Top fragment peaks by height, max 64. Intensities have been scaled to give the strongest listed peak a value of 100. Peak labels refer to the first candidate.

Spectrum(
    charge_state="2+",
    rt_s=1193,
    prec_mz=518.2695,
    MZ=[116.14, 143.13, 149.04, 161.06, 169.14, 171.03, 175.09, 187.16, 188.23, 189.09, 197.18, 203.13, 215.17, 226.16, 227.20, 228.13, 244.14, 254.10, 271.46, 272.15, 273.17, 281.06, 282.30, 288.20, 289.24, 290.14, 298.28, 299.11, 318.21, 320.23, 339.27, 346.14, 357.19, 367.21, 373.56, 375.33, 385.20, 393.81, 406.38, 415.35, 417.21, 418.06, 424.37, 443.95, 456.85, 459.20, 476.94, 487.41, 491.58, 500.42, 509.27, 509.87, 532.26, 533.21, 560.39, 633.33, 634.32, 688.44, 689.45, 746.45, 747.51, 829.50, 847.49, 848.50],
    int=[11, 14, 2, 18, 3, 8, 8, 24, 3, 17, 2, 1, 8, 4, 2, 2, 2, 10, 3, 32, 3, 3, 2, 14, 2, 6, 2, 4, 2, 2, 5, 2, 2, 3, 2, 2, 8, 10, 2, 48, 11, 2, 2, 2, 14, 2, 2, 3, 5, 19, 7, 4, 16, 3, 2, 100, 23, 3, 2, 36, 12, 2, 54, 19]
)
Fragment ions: {"y1": 175.09, "y2": 288.20, "y3": 417.21, "y4": 532.26, "y5": 633.33, "y6": 746.45, "y7": 847.49, "b2": 189.09, "b3": 290.14, "y7-H2O++": 415.35, "b2-H2O": 171.03, "b3-H2O": 272.15, "b4-H2O": 385.20, "a2": 161.06, "precursor-H2O++": 509.27, "y3 iso1": 418.06, "y4 iso1": 533.21, "y5 iso1": 634.32, "y6 iso1": 747.51, "y7 iso1": 848.50}
Proposed sequence: STTITDEIR (very strong, 99%)
Calculated mass: 1034.5244 Da; Precursor error: +0.0 ppm; Cleavages seen: 7 of 8; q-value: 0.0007; Protein: Beta-lactamase domain protein (Ccel_1949, B8I3F4); Observed mass: 1034.524 Da; Cleavage: one end was not made by the enzyme; Order not shown by the fragments: S1-T2

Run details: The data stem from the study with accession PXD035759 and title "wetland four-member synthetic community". Protease used: trypsin. Acquisition: HCD on LTQ Orbitrap Elite. Fragments were measured at unit resolution, so match them within 0.5 m/z.